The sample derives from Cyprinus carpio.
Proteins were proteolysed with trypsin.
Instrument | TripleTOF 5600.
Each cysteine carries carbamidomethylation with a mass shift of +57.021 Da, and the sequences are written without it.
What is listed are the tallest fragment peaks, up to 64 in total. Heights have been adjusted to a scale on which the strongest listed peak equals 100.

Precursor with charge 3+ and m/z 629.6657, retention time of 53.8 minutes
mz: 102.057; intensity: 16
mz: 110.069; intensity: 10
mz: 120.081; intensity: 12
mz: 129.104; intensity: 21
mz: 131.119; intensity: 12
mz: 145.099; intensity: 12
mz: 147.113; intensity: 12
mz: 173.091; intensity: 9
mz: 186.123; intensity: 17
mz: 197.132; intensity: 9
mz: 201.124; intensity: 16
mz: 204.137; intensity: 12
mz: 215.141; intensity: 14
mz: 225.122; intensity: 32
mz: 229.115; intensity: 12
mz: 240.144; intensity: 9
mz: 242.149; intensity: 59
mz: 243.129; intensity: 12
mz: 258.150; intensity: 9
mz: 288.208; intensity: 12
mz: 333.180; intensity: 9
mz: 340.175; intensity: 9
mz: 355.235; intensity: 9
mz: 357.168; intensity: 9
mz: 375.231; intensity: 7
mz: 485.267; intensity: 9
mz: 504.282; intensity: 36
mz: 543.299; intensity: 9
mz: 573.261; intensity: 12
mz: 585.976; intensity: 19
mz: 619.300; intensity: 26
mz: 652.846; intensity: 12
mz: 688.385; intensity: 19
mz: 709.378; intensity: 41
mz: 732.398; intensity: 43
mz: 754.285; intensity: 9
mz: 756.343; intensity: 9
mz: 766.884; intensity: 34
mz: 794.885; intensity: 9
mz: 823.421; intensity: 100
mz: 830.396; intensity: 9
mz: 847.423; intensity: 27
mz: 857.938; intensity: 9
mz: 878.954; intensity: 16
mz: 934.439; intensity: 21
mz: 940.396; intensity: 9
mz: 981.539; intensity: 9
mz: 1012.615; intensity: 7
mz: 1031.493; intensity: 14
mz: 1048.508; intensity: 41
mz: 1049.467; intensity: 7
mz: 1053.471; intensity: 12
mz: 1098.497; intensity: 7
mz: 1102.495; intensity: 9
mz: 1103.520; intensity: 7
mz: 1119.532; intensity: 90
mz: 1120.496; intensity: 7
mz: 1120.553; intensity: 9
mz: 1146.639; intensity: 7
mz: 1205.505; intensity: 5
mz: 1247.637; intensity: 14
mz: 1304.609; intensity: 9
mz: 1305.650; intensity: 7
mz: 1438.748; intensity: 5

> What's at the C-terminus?
R (arginine).

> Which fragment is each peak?
102.057 (Imm-E), 186.123 (int. GK), 201.124 (int. VT), 225.122 (b2-NH3), 242.149 (b2), 355.235 (b3), 375.231 (y3), 504.282 (y4), 619.300 (y5), 709.378 (y13²⁺), 732.398 (y6), 766.884 (y14²⁺), 823.421 (y15²⁺), 830.396 (y7-NH3), 847.423 (y7), 878.954 (y16-NH3²⁺), 934.439 (y8), 1048.508 (y9), 1102.495 (y10-NH3), 1119.532 (y10), 1247.637 (y11)

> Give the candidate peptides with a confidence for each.
LQIDLGKANSDLDEVTR
Confidence: 99%
Not ruled out: none

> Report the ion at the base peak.
m/z 823.421 corresponds to y15²⁺, i.e. the last 15 residues (IDLGKANSDLDEVTR), charge 2+.

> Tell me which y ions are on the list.
y3, y4, y5, y6, y7, y8, y9, y10, y11, y13, y14 and y15.